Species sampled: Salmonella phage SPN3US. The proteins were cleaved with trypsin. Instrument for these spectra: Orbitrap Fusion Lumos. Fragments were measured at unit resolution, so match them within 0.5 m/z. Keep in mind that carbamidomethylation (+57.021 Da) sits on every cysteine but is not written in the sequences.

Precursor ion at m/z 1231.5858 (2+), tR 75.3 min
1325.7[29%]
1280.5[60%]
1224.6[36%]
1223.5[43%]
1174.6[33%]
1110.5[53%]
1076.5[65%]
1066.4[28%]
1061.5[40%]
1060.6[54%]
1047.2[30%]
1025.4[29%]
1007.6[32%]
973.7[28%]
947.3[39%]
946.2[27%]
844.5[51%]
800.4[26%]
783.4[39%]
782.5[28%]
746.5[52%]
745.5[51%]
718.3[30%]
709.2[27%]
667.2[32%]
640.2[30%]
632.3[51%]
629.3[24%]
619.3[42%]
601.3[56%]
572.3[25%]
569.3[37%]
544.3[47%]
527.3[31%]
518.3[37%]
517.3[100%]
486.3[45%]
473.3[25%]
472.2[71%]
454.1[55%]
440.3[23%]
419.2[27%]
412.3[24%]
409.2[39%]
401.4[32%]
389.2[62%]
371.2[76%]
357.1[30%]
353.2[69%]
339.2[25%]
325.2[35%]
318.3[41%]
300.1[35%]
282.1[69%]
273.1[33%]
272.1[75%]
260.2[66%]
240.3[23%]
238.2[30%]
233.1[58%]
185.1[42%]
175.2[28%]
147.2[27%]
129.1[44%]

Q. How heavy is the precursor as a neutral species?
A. Computed: 2461.157 Da. Method: (m/z − 1.00728) × 2.

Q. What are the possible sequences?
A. DPSATM[Oxidation]YDQLTYSEVLDKELK
Chance of being right: 0.99

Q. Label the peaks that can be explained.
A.
* 129.1 = y1-H2O
* 147.2 = y1
* 185.1 = a2
* 260.2 = y2
* 272.1 = a3
* 282.1 = b3-H2O
* 300.1 = b3
* 353.2 = b4-H2O
* 371.2 = b4
* 389.2 = y3
* 472.2 = b5
* 473.3 = b5 13C
* 517.3 = y4
* 518.3 = y4 13C
* 601.3 = b6-H2O
* 619.3 = b6
* 632.3 = y5
* 745.5 = y6
* 782.5 = b7
* 783.4 = y13²⁺
* 844.5 = y7
* 973.7 = y8
* 1025.4 = b9
* 1060.6 = y9
* 1061.5 = y9 13C

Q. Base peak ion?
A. What appears at m/z 517.3 is y4, namely the last 4 residues (KELK), charge 1+.

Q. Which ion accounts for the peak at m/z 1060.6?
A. The peak at m/z 1060.6 is y9: the last 9 residues (SEVLDKELK), charge 1+.

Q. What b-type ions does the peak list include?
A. b3, b4, b5, b6, b7 and b9.

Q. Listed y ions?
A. y1, y2, y3, y4, y5, y6, y7, y8, y9 and y13.